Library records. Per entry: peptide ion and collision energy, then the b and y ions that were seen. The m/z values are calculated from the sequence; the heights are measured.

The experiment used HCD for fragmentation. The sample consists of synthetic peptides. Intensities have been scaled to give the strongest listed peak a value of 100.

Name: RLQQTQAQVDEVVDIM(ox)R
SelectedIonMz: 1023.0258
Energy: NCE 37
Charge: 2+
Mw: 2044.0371
productMz: [1610.813, 1495.786, 1396.718, 1297.650, 1168.607, 1053.580, 954.512, 826.453, 755.416, 649.334, 627.357, 584.807, 527.294, 526.310, 477.759, 435.238, 398.251, 270.192, 175.119]
intensity: [81, 6, 12, 38, 100, 19, 31, 19, 25, 12, 12, 6, 12, 12, 12, 25, 12, 6, 88]
ann: ["b14", "b13", "b12", "b11", "b10", "b9", "b8", "b7", "b6", "y5", "b5", "b10++", "b9++", "b4", "b8++", "y3", "b3", "b2", "y1"]

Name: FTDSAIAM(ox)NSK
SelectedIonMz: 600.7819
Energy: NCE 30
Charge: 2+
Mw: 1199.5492
productMz: [1053.488, 952.440, 837.413, 750.381, 679.344, 635.304, 566.260, 527.248, 522.219, 495.223, 451.182, 364.150, 348.188, 249.123, 234.145, 147.113]
intensity: [28, 100, 47, 42, 71, 3, 87, 2, 13, 26, 6, 15, 16, 48, 6, 10]
ann: ["y10", "y9", "y8", "y7", "y6", "b6", "y5", "y10++", "b5", "y4", "b4", "b3", "y3", "b2", "y2", "y1"]

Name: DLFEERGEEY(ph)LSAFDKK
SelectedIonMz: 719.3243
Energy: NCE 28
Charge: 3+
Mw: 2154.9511
productMz: [1348.509, 1105.480, 1051.486, 976.437, 964.427, 890.893, 826.372, 808.456, 761.851, 695.372, 674.758, 608.340, 590.768, 537.303, 526.247, 404.732, 376.187, 275.208, 229.118, 147.113]
intensity: [6, 7, 3, 3, 100, 32, 11, 9, 6, 28, 6, 8, 2, 9, 3, 2, 6, 20, 31, 10]
ann: ["b10", "b9", "y8", "b8", "y15++", "y14++", "y13++", "y7", "y12++", "y6", "b10++", "y5", "y9++", "y4", "y8++", "y7++", "b3", "y2", "b2", "y1"]

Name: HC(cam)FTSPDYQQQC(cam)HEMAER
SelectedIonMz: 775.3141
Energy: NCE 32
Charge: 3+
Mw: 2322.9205
productMz: [1778.722, 1691.690, 1479.610, 1316.547, 1188.488, 1136.447, 1093.938, 1060.430, 1013.923, 1008.388, 975.372, 940.389, 932.371, 909.852, 889.865, 846.349, 845.325, 797.822, 772.341, 740.309, 658.777, 635.282, 633.245, 632.756, 546.213, 506.239, 504.698, 466.689, 445.165, 386.674, 375.199, 318.145, 304.162, 298.097, 175.119]
intensity: [3, 10, 5, 11, 31, 14, 17, 32, 24, 16, 4, 15, 46, 3, 30, 76, 43, 6, 39, 24, 7, 32, 25, 3, 11, 32, 3, 9, 16, 11, 18, 5, 11, 100, 35]
ann: ["y14", "y13", "y11", "y10", "y9", "b9", "y17++", "y8", "y16++", "b8", "b15++", "y15++", "y7", "b14++", "y14++", "y13++", "b7", "y12++", "y6", "y11++", "y10++", "y5", "b5", "b10++", "b4", "y4", "b8++", "y7++", "b3", "y6++", "y3", "y5++", "y2", "b2", "y1"]

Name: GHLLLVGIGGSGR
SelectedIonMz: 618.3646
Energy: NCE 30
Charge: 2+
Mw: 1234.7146
productMz: [1041.641, 928.557, 815.473, 803.514, 702.389, 690.430, 633.408, 603.321, 546.299, 534.340, 433.215, 421.256, 376.194, 308.172, 195.088, 175.119]
intensity: [60, 88, 78, 3, 90, 6, 21, 85, 10, 39, 25, 42, 6, 100, 96, 8]
ann: ["y11", "y10", "y9", "b8", "y8", "b7", "b6", "y7", "y6", "b5", "y5", "b4", "y4", "b3", "b2", "y1"]

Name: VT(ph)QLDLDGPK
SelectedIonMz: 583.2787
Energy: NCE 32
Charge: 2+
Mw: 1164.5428
productMz: [1066.482, 885.468, 757.409, 644.325, 529.298, 416.214, 301.187, 281.090, 244.166, 147.113]
intensity: [3, 44, 100, 90, 34, 17, 78, 8, 12, 14]
ann: ["y9", "y8", "y7", "y6", "y5", "y4", "y3", "b2", "y2", "y1"]

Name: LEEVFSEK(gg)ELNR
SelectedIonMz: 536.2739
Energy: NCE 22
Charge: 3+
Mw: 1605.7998
productMz: [1136.569, 989.501, 902.469, 834.388, 773.426, 747.365, 682.844, 618.313, 603.288, 568.788, 538.767, 531.289, 495.254, 471.245, 451.738, 402.246, 387.217, 372.177, 289.162, 243.134, 175.119]
intensity: [4, 6, 3, 3, 5, 38, 100, 24, 1, 25, 2, 14, 12, 6, 3, 6, 8, 9, 7, 43, 3]
ann: ["y8", "y7", "y6", "b7", "y5", "y11++", "y10++", "b5", "b9++", "y8++", "b8++", "y4", "y7++", "b4", "y6++", "y3", "y5++", "b3", "y2", "b2", "y1"]